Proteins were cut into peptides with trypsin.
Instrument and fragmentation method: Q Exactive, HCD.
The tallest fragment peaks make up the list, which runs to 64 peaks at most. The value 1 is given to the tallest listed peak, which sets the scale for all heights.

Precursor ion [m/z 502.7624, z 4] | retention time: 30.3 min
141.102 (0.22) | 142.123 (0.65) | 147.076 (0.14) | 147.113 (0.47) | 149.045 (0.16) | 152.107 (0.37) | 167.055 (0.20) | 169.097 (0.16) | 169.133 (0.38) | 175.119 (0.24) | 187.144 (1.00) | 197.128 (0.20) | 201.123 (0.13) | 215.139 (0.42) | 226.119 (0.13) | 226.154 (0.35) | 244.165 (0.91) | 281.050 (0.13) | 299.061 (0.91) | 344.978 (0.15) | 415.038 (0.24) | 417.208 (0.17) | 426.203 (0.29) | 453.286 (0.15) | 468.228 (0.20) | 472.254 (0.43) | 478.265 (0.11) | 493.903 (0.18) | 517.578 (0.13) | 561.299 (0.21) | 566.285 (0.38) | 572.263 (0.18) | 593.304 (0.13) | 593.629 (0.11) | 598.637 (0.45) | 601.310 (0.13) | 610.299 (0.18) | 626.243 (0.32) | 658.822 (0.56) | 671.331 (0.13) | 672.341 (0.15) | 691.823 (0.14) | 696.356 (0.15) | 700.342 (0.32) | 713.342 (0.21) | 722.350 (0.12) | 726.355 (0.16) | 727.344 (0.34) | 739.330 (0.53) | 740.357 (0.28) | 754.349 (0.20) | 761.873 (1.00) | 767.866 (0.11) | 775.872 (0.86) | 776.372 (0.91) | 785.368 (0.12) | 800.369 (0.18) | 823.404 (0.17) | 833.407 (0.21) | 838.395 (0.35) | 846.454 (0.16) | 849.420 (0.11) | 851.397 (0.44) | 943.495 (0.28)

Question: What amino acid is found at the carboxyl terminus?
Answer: K, lysine.

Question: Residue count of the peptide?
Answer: Number of residues: 17.

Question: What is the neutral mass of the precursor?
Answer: With 1.00728 as the proton mass, (m/z − 1.00728) × 4 = 2007.020 Da.

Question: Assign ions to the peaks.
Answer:
- 147.11: y1
- 187.14: a2
- 197.13: b2-H2O
- 215.14: b2
- 226.15: y2-H2O
- 244.17: y2
- 472.25: y8++
- 478.27: y4
- 566.29: y14+++
- 598.64: y15+++
- 700.34: PPRDYA internal
- 713.34: y12-H2O++
- 722.35: y12++
- 754.35: PRENQE internal
- 846.45: y7
- 943.50: y8

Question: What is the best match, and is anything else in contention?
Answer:
#1 LTPPRENQEPPRDYAPK - almost certain

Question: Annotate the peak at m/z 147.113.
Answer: m/z 147.113 is due to y1, that is, the last residue (K), charge 1+.